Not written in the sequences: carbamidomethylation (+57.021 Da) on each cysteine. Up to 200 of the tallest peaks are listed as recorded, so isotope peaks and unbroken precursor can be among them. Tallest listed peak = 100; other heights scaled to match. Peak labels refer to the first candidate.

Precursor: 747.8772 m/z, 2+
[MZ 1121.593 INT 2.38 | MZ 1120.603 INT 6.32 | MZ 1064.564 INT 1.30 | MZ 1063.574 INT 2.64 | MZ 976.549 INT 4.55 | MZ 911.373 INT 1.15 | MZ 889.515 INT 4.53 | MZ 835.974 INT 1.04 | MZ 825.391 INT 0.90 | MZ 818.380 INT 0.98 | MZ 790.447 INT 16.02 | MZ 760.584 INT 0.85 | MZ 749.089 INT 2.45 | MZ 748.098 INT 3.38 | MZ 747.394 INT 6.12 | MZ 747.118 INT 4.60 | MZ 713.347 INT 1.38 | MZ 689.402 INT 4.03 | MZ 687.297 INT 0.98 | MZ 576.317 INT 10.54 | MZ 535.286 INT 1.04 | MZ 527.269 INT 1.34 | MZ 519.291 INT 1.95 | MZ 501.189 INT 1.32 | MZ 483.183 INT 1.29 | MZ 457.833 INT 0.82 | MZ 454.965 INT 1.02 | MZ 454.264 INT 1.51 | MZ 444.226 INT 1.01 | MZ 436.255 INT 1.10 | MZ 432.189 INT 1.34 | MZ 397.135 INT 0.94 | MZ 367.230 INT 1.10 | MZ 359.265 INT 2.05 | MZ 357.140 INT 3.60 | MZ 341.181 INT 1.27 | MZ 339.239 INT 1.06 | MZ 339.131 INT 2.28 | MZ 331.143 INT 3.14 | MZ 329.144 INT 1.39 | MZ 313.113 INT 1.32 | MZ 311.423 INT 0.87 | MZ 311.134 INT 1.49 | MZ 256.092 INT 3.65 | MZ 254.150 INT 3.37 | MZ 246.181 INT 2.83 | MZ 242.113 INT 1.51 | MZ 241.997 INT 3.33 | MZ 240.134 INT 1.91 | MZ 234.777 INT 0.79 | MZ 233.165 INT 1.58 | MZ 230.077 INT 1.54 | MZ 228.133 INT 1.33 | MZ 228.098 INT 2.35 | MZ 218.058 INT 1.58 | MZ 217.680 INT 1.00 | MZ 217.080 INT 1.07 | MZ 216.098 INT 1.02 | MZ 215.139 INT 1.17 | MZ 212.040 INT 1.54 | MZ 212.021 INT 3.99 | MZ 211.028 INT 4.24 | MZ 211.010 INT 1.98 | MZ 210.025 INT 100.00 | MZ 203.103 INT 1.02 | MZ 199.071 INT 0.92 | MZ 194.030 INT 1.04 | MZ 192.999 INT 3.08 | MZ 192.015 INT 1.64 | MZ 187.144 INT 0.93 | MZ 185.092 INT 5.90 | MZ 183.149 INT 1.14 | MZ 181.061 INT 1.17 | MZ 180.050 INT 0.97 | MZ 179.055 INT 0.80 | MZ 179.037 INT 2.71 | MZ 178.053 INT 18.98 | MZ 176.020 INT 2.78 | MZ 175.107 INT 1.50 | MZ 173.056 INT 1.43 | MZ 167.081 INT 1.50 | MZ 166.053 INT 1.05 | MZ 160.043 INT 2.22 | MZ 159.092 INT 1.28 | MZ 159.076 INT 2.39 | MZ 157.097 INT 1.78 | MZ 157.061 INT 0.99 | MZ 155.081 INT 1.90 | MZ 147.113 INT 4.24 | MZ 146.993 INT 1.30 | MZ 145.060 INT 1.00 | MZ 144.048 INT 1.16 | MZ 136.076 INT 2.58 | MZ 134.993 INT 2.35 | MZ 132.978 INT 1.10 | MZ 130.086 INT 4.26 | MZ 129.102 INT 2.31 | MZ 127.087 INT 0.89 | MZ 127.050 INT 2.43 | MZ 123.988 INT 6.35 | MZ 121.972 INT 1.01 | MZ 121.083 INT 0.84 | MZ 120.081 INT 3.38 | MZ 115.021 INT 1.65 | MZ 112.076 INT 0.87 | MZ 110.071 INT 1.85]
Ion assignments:
147.113: y1
246.181: y2
359.265: y3
519.291: y4
576.317: y5
689.402: y6
790.447: y7
889.515: y8
976.549: y9
1063.574: y10
1120.603: y11
173.056: b2
129.102: y1-18
130.086: y1-17
436.255: y8-18(2+)
256.092: b3-18
357.140: b4-18
501.189: b6-18
687.297: b8-18
145.060: a2
331.143: LGC internal
432.189: TLGC internal
444.226: LGCL internal
Matches:
#1 GDTTGSSVTLGCLVK (0.99)
Intensity explained: 24%
Bond coverage: 12 of 14
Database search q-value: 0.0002
Termini: one end was not made by the enzyme

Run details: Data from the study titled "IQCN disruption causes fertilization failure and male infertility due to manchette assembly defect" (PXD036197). Sample source (organism): Mus musculus. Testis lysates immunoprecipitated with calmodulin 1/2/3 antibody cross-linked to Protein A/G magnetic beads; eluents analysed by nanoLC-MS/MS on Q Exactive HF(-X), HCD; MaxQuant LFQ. Recorded for this sample: strain: C57BL/6J; material: testis; time: 8 weeks of age; extract: calmodulin immunoprecipitation eluate. Enzyme used for proteolysis: trypsin. The spectra were recorded on Q Exactive HF. Where isotope peaks gave a fragment's charge, it was converted to its singly charged m/z.